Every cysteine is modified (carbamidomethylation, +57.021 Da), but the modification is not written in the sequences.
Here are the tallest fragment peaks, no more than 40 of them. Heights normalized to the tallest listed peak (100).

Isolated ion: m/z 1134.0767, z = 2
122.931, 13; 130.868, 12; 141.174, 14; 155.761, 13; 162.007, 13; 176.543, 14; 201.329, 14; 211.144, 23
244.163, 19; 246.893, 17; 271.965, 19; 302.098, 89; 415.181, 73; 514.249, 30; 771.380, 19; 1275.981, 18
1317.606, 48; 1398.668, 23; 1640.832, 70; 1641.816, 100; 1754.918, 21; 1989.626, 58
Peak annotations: 211.144 = LP internal, 244.163 = y2, 302.098 = b3, 415.181 = b4, 514.249 = b5, 771.380 = y6, 1317.606 = y12, 1640.832 = y15, 1641.816 = b16-H2O
What it could be:
1) DN(+0.98)ALVLPILTADSTAYSYNPK, probable
Modified residues: deamidation on N2; Share of listed intensity explained: 65%; Bond coverage: 7 of 20; Protein: Dolichyl-diphosphooligosaccharide--protein glycosyltransferase 48 kDa subunit (LOC113504454, A0A7E5WQV8); Species: Trichoplusia ni; Neutral mass: 2266.139 Da; Order not shown by the fragments: D1-A3, P7-L9, T10-A15, Y16-N19, P20-K21

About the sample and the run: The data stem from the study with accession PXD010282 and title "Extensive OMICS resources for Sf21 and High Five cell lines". Species in the dataset: Spodoptera frugiperda and Trichoplusia ni. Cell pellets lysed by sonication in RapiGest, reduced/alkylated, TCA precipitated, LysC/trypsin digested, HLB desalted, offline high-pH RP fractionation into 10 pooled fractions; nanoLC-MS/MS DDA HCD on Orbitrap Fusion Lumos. Sample conditions: strain: High Five; material: cells; extract: tryptic peptides, high pH reversed-phase prefractionated; method: MaxQuant Andromeda peak list, HCD FTMS. Proteins were proteolysed with trypsin. Multiply charged fragments may be listed at their singly charged m/z, since the data were charge-deconvoluted.